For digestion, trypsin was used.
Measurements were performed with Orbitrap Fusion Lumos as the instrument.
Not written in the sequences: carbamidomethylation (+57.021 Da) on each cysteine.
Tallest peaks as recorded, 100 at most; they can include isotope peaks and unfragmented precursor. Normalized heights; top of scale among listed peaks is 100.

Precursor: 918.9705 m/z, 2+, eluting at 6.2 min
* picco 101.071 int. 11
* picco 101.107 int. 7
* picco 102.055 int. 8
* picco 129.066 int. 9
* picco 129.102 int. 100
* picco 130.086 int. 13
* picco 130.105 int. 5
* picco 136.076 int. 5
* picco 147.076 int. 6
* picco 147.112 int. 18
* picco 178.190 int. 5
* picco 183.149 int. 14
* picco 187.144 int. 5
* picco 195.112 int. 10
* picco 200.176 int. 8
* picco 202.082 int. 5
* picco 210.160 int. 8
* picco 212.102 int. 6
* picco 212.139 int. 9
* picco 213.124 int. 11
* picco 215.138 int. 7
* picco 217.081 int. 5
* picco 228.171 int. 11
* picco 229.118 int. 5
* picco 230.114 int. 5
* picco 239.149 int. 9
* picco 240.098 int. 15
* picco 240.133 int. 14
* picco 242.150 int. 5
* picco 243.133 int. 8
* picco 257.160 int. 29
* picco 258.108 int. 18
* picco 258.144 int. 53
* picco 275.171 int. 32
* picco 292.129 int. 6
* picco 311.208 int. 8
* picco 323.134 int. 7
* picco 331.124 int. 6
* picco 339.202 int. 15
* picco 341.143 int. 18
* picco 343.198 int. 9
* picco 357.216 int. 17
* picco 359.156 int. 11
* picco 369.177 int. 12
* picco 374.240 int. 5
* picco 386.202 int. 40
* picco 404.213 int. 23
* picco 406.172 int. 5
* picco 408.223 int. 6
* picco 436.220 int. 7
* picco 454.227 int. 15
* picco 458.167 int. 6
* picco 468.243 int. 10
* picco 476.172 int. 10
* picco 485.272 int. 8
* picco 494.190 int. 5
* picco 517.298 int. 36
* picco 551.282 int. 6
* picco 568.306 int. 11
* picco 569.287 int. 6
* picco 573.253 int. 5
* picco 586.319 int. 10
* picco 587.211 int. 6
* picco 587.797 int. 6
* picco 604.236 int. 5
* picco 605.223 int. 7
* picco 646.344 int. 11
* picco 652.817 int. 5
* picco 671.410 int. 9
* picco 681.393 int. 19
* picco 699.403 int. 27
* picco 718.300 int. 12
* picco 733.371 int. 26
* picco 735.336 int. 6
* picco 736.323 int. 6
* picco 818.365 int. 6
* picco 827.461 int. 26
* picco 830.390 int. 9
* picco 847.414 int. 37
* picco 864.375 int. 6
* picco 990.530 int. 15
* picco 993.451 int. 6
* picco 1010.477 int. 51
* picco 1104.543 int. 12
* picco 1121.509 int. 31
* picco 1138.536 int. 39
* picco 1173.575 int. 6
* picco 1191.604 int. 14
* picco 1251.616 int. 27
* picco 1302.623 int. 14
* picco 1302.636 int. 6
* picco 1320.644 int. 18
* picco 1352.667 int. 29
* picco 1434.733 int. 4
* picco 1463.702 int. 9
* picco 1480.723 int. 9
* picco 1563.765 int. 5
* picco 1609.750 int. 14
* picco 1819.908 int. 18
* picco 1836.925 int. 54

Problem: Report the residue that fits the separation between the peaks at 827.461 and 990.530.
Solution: Observed 163.069, residue mass 163.063, matched to tyrosine (Y).

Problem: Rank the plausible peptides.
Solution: KVEQTIQYNSELEQK, very high

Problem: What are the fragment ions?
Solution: immonium Q at 101.071, a1 at 101.107, immonium E at 102.055, y1-H2O at 129.102, y1-NH3 at 130.086, y1-H2O 13C at 130.105, immonium Y at 136.076, y1 at 147.112, internal TI-CO at 187.144, a2 at 200.176, internal NS at 202.082, b2-H2O at 210.160, internal QT-H2O at 212.102, internal TI at 215.138, internal SE at 217.081, b2 at 228.171, internal VE at 229.118, internal QT at 230.114, internal EQ-H2O at 240.098, internal IQ at 242.150, internal EL at 243.133, y2-H2O at 257.160, internal EQ at 258.108, y2-NH3 at 258.144, y2 at 275.171, internal QY at 292.129, internal NSE at 331.124, b3-H2O at 339.202, internal EQT-H2O at 341.143, internal QTI at 343.198, b3 at 357.216, internal EQT at 359.156, y3-H2O at 386.202, y3 at 404.213, internal QYN at 406.172, b4-NH3 at 468.243, b4 at 485.272, internal YNSE at 494.190, y4 at 517.298, b5-H2O at 568.306, b5-NH3 at 569.287, b5 at 586.319, y5 at 646.344, a6 at 671.410, b6-H2O at 681.393, b6 at 699.403, y6 at 733.371, b7 at 827.461, y7-NH3 at 830.390, y7 at 847.414, b8 at 990.530, y8-NH3 at 993.451, y8 at 1010.477, y9-NH3 at 1121.509, y9 at 1138.536, b10 at 1191.604, y10 at 1251.616, b11-H2O at 1302.636, b11 at 1320.644, y11 at 1352.667, y12-NH3 at 1463.702, y12 at 1480.723, p at 1836.925

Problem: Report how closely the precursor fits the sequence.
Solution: Expected m/z 918.9705; deviation 0.0 ppm.

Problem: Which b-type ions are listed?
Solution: b2, b3, b4, b5, b6, b7, b8, b10 and b11.

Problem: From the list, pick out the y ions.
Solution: y1, y2, y3, y4, y5, y6, y7, y8, y9, y10, y11 and y12.

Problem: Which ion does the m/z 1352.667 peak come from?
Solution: Ion: y11. m/z: 1352.667. Corresponds to the last 11 residues (TIQYNSELEQK), charge 1+.